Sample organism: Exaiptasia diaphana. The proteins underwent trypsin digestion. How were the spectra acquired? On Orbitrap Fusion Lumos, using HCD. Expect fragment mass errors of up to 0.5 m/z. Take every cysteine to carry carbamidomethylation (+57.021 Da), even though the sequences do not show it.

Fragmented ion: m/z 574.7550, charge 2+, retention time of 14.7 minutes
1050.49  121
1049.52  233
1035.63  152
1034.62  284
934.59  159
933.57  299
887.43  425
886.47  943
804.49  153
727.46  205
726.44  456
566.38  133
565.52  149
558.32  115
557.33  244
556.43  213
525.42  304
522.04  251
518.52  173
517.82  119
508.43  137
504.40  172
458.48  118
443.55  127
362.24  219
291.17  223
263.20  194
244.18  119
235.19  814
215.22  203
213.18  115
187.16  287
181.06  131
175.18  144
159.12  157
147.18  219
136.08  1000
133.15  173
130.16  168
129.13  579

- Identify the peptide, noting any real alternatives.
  {"VYCSNYASGK": "firm, 99%"}

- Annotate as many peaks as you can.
  147.18 y1+
291.17 y3+
362.24 y4+
525.42 y5+
726.44 y7+
886.47 y8+
1049.52 y9+
263.20 b2+
129.13 y1-H2O+
187.16 y2-NH3+
235.19 a2+
136.08 imm Y
727.46 y7+ isotope
887.43 y8+ isotope
1050.49 y9+ isotope

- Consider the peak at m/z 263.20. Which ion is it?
  The peak at m/z 263.20 is assigned to b2+, which represents the first 2 residues (VY), charge 1+.

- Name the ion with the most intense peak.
  m/z 136.08 corresponds to imm Y, i.e. the immonium ion of tyrosine.